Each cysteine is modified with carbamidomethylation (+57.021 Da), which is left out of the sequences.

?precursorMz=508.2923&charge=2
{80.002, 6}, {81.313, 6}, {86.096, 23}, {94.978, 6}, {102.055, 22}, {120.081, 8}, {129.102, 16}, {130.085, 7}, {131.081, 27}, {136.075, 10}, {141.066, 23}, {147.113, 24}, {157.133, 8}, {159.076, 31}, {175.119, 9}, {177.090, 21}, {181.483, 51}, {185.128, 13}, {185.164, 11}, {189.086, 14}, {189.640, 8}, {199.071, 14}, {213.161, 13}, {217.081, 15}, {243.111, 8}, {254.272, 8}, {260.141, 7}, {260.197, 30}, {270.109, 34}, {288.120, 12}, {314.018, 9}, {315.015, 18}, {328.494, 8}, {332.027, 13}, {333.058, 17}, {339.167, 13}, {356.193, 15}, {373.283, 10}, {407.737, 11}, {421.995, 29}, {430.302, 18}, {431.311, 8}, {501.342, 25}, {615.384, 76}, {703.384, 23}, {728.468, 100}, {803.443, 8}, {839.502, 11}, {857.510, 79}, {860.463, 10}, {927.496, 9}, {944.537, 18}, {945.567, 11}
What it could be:
1. ASELNAGIIK, probability 99%
PTMs: none | Elemental formula: C44H78N12O15 | Error: -0.9 ppm | Share of listed intensity explained: 64% | Backbone bonds with an ion: 9 of 9 | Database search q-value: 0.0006 | Precursor neutral mass: 1014.570 Da
Peak assignments: 86.096 = immonium L/I, 102.055 = immonium E, 129.102 = y1-H2O, 130.085 = y1-NH3, 131.081 = a2, 141.066 = b2-H2O, 147.113 = y1, 159.076 = b2, 189.086 = internal SE-CO, 199.071 = internal SE-H2O, 217.081 = internal SE, 243.111 = internal NAG, 260.197 = y2, 270.109 = b3-H2O, 288.120 = b3, 356.193 = internal LNAG, 373.283 = y3, 430.302 = y4, 501.342 = y5, 615.384 = y6, 728.468 = y7, 839.502 = y8-H2O, 857.510 = y8, 944.537 = y9

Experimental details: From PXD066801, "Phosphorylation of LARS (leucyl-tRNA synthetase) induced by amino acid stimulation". Organism: Homo sapiens. The study asks which post-translational modifications leucyl-tRNA synthetase (LARS) acquires when cells are stimulated with amino acids, linked to its lysosomal, mTORC1-activating role. FLAG-tagged LARS expressed in HEK293T cells was affinity-purified after 24 h amino acid starvation or after 1 h amino acid restimulation, and the LARS gel band was analysed for phosphorylation. Protein digestion was performed with trypsin. Measurements were performed with Orbitrap Eclipse as the instrument.